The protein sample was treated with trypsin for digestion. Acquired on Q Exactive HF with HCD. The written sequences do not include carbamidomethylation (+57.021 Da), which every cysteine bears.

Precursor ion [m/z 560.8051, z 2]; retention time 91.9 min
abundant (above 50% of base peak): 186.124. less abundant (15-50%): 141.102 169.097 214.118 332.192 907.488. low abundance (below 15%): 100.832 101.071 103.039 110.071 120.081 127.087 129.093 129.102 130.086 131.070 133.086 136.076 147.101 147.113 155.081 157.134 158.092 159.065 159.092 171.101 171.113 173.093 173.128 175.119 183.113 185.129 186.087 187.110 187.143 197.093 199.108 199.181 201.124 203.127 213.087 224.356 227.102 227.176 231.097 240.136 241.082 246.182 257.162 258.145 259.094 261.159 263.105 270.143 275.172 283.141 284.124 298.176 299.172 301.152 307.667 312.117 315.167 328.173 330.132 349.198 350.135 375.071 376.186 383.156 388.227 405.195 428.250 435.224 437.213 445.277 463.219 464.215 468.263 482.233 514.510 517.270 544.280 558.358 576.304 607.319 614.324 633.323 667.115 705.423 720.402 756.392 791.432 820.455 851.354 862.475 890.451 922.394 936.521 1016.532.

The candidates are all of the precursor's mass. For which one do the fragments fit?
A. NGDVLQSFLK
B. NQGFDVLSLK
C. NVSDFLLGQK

Best fit: C

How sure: confident
Assigned peaks:
186.124: a(2)
907.488: y(8)
332.192: y(3)
214.118: b(2)
445.277: y(4)
129.102: y(1)-H2O
120.081: immonium F
147.113: y(1)
350.135: internal SDF
463.219: internal SDFL
130.086: y(1)-NH3
705.423: y(6)
284.124: b(3)-NH3
258.145: y(2)-NH3
820.455: y(7)
558.358: y(5)
171.113: internal LG
186.087: internal GQ
101.071: immonium Q
199.181: internal LL-CO
275.172: y(2)
299.172: internal LGQ
257.162: y(2)-H2O
261.159: internal FL
227.176: internal LL
197.093: b(2)-NH3
376.186: internal DFL
283.141: b(3)-H2O
315.167: y(3)-NH3
428.250: y(4)-NH3
301.152: b(3)
263.105: internal DF
890.451: y(8)-NH3
158.092: internal GQ-CO